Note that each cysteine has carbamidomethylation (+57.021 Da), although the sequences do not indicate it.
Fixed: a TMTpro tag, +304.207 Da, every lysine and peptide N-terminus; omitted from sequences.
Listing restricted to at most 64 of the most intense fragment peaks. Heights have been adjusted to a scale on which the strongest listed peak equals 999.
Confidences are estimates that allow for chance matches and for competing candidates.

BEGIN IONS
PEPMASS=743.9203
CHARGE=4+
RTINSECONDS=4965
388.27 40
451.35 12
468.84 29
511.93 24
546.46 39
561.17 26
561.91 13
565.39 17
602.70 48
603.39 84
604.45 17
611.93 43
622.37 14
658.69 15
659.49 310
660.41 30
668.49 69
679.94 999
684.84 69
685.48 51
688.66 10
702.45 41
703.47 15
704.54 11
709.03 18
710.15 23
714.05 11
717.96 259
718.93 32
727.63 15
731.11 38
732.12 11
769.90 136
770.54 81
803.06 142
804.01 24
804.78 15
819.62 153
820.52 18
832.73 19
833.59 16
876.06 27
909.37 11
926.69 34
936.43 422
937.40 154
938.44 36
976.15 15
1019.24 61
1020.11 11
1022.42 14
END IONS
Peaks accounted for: [(936.43, "y8"), (468.84, "y8 2+"), (769.90, "y11 2+"), (819.62, "y12 2+"), (876.06, "y13 2+"), (926.69, "y14 2+"), (717.96, "b11 2+"), (803.06, "b13 2+"), (1019.24, "b14 2+"), (937.40, "y8 M+1")]
Putative peptide: EASMEGIVTIVGLKPETTYAVR (highly likely, 90%)
PTMs: only the fixed ones
Calculated mass: 2971.6549 Da
Mass error: -1.0 ppm
Matched intensity: 37%
Backbone bonds with an ion: 6 of 21
Species: Homo sapiens
Order taken from the database: E1-V8, G12-L13, P15-R22

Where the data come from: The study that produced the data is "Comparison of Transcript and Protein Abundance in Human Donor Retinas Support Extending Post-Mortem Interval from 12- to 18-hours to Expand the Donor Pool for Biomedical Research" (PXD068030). Sample origin: Homo sapiens. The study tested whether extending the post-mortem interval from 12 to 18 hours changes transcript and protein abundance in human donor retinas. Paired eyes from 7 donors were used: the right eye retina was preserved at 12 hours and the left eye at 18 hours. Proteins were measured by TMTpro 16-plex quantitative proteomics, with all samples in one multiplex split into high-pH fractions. Sample details: material: retina (macular punch inferior to fovea); mixed in multiplex: post-mortem interval 12 h and 18 h, 7 donors; fraction: high pH fraction 31% acetonitrile. Digestion enzyme: trypsin. Spectra were acquired by CID fragmentation; the instrument was Orbitrap Eclipse. Fragment tolerance: 0.5 m/z.